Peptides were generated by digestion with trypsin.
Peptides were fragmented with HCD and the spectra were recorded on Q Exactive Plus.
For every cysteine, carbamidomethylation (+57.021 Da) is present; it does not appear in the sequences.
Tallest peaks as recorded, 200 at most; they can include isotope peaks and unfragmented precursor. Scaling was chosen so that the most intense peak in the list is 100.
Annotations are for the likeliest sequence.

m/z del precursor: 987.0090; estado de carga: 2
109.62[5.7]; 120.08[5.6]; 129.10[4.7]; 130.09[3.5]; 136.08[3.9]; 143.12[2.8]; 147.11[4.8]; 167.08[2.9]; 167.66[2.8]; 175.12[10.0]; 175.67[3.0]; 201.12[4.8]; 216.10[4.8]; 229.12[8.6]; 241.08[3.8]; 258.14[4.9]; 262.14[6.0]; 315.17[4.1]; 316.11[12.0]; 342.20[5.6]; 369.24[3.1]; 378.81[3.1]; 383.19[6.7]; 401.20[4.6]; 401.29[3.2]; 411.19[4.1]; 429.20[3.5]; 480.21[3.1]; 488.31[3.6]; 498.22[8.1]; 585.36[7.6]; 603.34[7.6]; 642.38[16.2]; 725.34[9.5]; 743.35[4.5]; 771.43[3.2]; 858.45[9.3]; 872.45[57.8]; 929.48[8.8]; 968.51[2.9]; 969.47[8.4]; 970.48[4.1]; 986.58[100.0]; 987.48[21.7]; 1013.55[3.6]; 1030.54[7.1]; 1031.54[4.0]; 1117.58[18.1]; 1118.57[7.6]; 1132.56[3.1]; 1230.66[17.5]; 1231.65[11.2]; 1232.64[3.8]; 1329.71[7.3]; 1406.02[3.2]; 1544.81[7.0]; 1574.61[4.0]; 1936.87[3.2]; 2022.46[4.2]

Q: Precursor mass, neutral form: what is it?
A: The value is 1972.003 Da, the product of (m/z − 1.00728) and 2.

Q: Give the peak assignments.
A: y1 147.11 | y2 262.14 | y4 488.31 | y5 585.36 | y6 642.38 | y7 771.43 | y8 858.45 | y9 929.48 | y10 1030.54 | y11 1117.58 | y12 1230.66 | y13 1329.71 | y15 1544.81 | b3 316.11 | b4 429.20 | b7 743.35 | y1-H2O 129.10 | y1-NH3 130.09 | b2-H2O 241.08 | b4-H2O 411.19 | b5-H2O 498.22 | b7-H2O 725.34 | a4 401.20 | internal-LS 201.12 | internal-SQ 216.10 | internal-ID 229.12 | internal-GLS 258.14 | internal-SQV 315.17 | internal-LID 342.20 | y10 iso1 1031.54

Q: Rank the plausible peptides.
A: EEGLSQVLSTASEGPLIDK
Estimated probability: 0.99

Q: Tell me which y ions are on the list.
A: y1, y2, y4, y5, y6, y7, y8, y9, y10, y11, y12, y13 and y15.

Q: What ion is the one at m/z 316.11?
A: m/z 316.11 is due to b3, that is, the first 3 residues (EEG), charge 1+.